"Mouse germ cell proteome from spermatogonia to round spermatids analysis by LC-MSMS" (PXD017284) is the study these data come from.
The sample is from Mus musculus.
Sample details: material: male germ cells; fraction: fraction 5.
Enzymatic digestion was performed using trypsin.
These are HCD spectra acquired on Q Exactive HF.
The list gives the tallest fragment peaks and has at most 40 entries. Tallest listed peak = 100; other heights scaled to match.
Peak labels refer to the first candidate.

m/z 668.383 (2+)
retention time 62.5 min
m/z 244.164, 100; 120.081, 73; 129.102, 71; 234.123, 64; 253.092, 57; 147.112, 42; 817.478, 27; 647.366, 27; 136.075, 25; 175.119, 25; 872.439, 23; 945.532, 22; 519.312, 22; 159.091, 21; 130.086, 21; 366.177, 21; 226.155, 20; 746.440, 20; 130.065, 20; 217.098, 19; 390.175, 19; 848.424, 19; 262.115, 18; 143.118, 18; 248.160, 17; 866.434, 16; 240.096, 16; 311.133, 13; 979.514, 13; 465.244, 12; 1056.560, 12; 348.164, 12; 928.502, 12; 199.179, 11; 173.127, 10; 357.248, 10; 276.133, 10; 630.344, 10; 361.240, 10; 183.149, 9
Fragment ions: y1 +K = 147.112, y2 +P = 244.164, y3 +L = 357.248, b2 +HD = 253.092, b3 +I = 366.177, b4 +V = 465.244, b8 = 866.434, b9 +L = 979.514, y1-H2O = 129.102, y1-NH3 = 130.086, y2-H2O = 226.155, b3-H2O = 348.164, b8-H2O = 848.424
First choice: HDIVNSLSLLPK
How sure: confident
Modified residues: none
Molecular formula: C60H102N16O18
Protein: Tip-associated protein (Nxf2, Q4ZGD8)
Residues: 528-539
Observed mass: 1334.751 Da
Order not fixed by the main ion series: H1-D2, N5-S8
Looks chimeric with: NFQQAVQSALTK, charge 2, m/z 667.85; its peaks: y2 = 248.160, y3 = 361.240, b3 = 390.175, y5 = 519.312, y6 = 647.366, y7 = 746.440, y8 = 817.478, y9 = 945.532